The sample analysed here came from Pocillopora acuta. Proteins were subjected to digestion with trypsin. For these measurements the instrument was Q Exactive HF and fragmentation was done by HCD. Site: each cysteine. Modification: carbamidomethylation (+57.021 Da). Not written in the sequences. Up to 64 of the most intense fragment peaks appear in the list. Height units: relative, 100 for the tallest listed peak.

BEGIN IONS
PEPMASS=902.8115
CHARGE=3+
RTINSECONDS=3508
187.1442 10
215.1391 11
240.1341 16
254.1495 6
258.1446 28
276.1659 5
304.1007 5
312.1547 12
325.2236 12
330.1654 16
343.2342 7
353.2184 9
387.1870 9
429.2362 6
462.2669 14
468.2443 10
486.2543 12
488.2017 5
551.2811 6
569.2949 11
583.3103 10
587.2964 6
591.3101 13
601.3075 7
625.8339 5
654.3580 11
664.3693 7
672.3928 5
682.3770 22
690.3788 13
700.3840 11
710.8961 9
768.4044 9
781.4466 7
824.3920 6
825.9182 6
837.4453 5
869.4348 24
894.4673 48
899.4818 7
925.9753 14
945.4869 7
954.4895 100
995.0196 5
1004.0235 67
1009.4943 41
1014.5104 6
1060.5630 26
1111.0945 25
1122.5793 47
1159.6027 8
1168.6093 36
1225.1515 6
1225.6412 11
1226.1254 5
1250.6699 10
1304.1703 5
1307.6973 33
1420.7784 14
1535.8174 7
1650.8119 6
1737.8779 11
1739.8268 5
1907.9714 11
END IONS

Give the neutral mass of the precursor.
In daltons, 2705.413, from (m/z − 1.00728) × 3.

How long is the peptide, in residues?
It has 26 residues.

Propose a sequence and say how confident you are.
VGTLDTLVGLSDDLGKLDGFVESVTR
How sure: 0.99
Lower-ranked matches: none

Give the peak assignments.
y2 +TR: 276.1659
y4 +SV: 462.2669
y5 +E: 591.3101
y6 +V: 690.3788
y7 +F: 837.4453
y8 +G: 894.4673
y9 +D: 1009.4943
y10 +L: 1122.5793
y11 +K: 1250.6699
y11^2: 625.8339
y12 +G: 1307.6973
y12^2: 654.3580
y13 +L: 1420.7784
y13^2: 710.8961
y14 +D: 1535.8174
y14^2: 768.4044
y15 +D: 1650.8119
y15^2: 825.9182
y16 +S: 1737.8779
y16^2: 869.4348
y17^2 +L: 925.9753
y18 +G: 1907.9714
y18^2: 954.4895
y19^2 +V: 1004.0235
y20^2 +L: 1060.5630
y21^2 +T: 1111.0945
y22^2 +D: 1168.6093
y23^2 +L: 1225.1515
y25^2 +GT: 1304.1703
b3 +VGT: 258.1446
b5 +LD: 486.2543
b6 +T: 587.2964
b7 +L: 700.3840
y18-H2O^2: 945.4869
y19-H2O^2: 995.0196
y22-H2O^2: 1159.6027
b3-H2O: 240.1341
b4-H2O: 353.2184
b5-H2O: 468.2443
b6-H2O: 569.2949
b7-H2O: 682.3770
b8-H2O: 781.4466
a7: 672.3928
int(TL-CO): 187.1442
int(TL): 215.1391
int(TLD-H2O): 312.1547
int(TLD): 330.1654
int(GTLD): 387.1870
int(DTLV): 429.2362

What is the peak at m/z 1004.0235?
The peak at m/z 1004.0235 is y19^2: the last 19 residues (VGLSDDLGKLDGFVESVTR), charge 2+.